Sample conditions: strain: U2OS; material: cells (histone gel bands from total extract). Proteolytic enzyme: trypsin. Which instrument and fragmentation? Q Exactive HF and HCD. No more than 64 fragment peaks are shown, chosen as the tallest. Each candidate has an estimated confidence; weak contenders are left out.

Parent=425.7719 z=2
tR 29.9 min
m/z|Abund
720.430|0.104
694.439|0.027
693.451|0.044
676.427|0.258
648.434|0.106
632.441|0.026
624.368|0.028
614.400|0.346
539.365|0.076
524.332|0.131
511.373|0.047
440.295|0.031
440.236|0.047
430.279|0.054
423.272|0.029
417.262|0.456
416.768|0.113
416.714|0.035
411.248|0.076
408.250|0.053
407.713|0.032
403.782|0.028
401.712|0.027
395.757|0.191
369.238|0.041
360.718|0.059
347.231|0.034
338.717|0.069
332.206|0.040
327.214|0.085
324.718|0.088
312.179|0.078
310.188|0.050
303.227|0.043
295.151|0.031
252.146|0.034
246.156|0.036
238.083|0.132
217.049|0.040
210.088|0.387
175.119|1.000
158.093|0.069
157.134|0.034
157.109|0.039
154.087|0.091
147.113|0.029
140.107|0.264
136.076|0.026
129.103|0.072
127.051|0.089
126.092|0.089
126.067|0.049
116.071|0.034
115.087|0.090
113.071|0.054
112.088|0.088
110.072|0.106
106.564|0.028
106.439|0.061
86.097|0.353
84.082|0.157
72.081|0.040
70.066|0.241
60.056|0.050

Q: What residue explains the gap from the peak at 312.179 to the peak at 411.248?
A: For a gap of 99.069, the match is valine (V), with residue mass 99.068.

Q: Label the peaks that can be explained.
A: 72.081 immonium V; 86.097 immonium L/I; 110.072 immonium H; 112.088 immonium R-NH3; 157.109 y1-H2O; 158.093 y1-NH3; 175.119 y1; 295.151 y2-NH3; 310.188 b3-NH3; 312.179 y2; 327.214 b3; 332.206 y5-NH3(2+); 338.717 b6(2+); 360.718 y6-NH3(2+); 411.248 y3; 416.768 prec-H2O(2+); 417.262 prec-NH3(2+); 423.272 b4-NH3; 440.295 b4; 511.373 a5; 524.332 y4; 539.365 b5; 648.434 a6; 676.427 b6; 720.430 y6-NH3

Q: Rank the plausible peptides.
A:
1. LGRLVHR [very likely, 95%]